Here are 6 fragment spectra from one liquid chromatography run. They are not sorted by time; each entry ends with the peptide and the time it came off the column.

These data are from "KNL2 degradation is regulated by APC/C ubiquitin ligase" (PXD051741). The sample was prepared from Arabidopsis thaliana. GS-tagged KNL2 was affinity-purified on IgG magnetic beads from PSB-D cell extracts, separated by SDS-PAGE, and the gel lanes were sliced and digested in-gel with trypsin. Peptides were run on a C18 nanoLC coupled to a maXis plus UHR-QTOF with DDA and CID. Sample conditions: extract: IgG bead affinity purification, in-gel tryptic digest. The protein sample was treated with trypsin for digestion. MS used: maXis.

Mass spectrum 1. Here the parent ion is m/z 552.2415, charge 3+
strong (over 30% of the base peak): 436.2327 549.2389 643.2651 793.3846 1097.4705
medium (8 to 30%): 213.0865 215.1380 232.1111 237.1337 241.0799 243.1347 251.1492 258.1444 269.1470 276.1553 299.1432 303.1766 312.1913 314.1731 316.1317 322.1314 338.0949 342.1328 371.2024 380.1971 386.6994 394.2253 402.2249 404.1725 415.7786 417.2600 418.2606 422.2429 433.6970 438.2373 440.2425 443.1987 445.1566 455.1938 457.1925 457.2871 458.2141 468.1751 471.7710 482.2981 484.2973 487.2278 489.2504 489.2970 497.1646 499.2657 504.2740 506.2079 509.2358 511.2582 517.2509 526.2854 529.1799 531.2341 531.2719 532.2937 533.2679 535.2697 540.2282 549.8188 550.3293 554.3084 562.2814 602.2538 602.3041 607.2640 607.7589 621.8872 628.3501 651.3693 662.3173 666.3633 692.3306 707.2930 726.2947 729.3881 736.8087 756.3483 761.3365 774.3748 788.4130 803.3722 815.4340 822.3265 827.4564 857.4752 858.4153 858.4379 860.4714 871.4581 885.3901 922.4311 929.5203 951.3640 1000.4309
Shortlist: {"LAEEDPDEIHDDEK": 0.99}
Peak identities:
y2-H2O	258.1444
y2	276.1553
b3	314.1731
y7++	443.1987
internal AEED	445.1566
internal HDDE	497.1646
y4	506.2079
b5-H2O	540.2282
y9++	549.2389
y5	643.2651
internal PDEIHD	707.2930
y6	756.3483
y7	885.3901
y9	1097.4705
Elution time: 24.3 minutes

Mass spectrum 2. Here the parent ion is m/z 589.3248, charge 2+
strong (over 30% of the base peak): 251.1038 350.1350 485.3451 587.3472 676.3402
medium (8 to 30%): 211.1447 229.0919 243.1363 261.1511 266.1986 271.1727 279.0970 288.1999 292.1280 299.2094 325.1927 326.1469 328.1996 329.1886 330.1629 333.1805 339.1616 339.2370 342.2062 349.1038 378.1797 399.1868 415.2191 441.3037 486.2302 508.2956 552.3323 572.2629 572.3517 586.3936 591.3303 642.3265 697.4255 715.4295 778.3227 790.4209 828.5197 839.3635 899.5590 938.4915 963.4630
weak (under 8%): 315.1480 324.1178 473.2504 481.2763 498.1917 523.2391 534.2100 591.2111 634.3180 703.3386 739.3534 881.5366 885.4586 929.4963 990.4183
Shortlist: {"DYAIETPLKK": 0.99}
Peak identities:
a2	251.1038
b2	279.0970
internal PLK	339.2370
b3	350.1350
internal AIET	415.2191
y4	485.3451
y5	586.3936
y6-H2O	697.4255
y6	715.4295
y7	828.5197
y8	899.5590
Elution time: 32.1 minutes

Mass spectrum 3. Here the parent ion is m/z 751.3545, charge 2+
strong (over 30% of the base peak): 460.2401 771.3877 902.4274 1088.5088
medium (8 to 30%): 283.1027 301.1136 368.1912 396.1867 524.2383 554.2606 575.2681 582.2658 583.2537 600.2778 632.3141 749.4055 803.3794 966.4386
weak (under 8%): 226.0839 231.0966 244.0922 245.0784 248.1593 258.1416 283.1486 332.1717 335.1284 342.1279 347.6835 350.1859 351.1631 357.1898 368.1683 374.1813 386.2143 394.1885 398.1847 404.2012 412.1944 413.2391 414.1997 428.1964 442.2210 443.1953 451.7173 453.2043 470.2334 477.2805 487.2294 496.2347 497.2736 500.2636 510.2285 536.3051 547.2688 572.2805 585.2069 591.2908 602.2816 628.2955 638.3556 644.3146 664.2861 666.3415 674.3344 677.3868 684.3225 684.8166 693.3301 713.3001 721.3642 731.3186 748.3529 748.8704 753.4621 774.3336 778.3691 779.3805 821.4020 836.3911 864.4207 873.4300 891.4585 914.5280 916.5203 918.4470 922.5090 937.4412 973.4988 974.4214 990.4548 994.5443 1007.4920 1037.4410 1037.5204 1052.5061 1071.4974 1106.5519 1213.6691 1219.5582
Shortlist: {"ENGLWMPVDPDTK": 0.99}
Peak identities:
b2-H2O	226.0839
b2	244.0922
y2	248.1593
b3-H2O	283.1027
b3	301.1136
internal GLW	357.1898
b4-H2O	396.1867
b4	414.1997
internal MPVD	443.1953
y8++	451.7173
y4	460.2401
internal PVDPD	524.2383
a5	572.2805
y5	575.2681
b5-H2O	582.2658
b5-NH3	583.2537
b5	600.2778
y6	674.3344
b6-H2O	713.3001
b6	731.3186
y7	771.3877
y8	902.4274
y9	1088.5088
Elution time: 52.1 minutes

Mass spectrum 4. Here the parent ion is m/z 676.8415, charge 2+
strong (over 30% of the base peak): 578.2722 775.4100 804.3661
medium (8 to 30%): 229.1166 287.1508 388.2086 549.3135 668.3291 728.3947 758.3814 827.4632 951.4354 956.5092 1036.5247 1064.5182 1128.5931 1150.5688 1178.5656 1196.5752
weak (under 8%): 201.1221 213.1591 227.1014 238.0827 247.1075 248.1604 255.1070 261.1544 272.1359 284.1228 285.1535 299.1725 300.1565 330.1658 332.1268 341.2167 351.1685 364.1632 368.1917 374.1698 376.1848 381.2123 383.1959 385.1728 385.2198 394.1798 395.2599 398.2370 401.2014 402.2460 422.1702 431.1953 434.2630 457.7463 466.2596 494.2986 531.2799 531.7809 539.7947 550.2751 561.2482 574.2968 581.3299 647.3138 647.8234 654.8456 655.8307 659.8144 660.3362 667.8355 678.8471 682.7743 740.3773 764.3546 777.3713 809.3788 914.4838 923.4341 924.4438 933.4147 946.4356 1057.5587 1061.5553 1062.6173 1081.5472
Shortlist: {"[Gln->pyro-Glu]-QYFRPEFLNR": 0.99}
Peak identities:
internal PE	227.1014
a2	247.1075
y2-NH3	272.1359
internal PEF	374.1698
y3-NH3	385.2198
y6++	388.2086
a3	394.1798
y3	402.2460
b3	422.1702
y7-NH3++	457.7463
y7++	466.2596
y8-NH3++	531.2799
y8++	539.7947
y4	549.3135
a4	550.2751
b4-NH3	561.2482
b4	578.2722
prec-H2O++	667.8355
prec-NH3++	668.3291
y6-NH3	758.3814
y6	775.4100
b6	804.3661
y7-NH3	914.4838
b7	951.4354
a8	1036.5247
y8-NH3	1061.5553
b8	1064.5182
a9	1150.5688
b9	1178.5656
Elution time: 51.8 minutes

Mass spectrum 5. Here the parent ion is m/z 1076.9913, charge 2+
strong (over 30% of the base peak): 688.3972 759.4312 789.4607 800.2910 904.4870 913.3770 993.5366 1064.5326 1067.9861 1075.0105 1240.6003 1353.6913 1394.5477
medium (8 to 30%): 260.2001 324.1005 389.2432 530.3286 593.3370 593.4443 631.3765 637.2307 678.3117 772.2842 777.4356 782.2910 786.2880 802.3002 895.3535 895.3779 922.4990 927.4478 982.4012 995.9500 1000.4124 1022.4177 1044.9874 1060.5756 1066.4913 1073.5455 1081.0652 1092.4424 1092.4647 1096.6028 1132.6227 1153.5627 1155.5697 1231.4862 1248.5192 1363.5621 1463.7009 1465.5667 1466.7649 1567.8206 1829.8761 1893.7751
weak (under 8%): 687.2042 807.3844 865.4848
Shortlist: {"YC[Carbamidomethyl]DM[Oxidation]TLLSC[Carbamidomethyl]AYAGTGNVLK": 0.99}
Peak identities:
y2	260.2001
b2	324.1005
y5	530.3286
y6	631.3765
b5	687.2042
y7	688.3972
y8	759.4312
b6-H2O	782.2910
b6	800.2910
b7-H2O	895.3779
y9-H2O	904.4870
b7	913.3770
y9	922.4990
b8-H2O	982.4012
y10	993.5366
b8	1000.4124
prec-CH4SO++	1044.9874
prec-H2O++	1067.9861
y11	1153.5627
b10	1231.4862
y12	1240.6003
y13	1353.6913
b11	1394.5477
b12	1465.5667
y14	1466.7649
y15	1567.8206
y17	1829.8761
b17	1893.7751
Elution time: 52.8 minutes

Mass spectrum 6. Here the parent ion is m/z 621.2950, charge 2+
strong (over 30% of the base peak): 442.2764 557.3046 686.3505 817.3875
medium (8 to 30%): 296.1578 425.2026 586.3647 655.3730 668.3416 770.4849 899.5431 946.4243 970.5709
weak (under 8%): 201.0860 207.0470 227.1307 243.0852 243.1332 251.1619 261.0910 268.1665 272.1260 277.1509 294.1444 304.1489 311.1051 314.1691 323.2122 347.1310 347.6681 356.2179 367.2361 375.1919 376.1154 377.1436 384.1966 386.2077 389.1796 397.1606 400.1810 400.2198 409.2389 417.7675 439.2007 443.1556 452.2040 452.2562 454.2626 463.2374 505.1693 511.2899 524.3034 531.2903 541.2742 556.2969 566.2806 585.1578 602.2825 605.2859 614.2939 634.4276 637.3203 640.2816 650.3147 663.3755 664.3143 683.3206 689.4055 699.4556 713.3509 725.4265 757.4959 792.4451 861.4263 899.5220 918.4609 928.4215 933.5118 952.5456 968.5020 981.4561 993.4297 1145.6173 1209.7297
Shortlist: {"[Gln->pyro-Glu]-QLAEMEDPIGR": 0.99}
Peak identities:
internal AE	201.0860
internal EM	261.0910
a3	268.1665
b3	296.1578
internal LAE	314.1691
internal MED	376.1154
b4	425.2026
y4	442.2764
y5	557.3046
y6-H2O	668.3416
y6	686.3505
y7	817.3875
y8-H2O	928.4215
y8	946.4243
b9-NH3	993.4297
Elution time: 57.4 minutes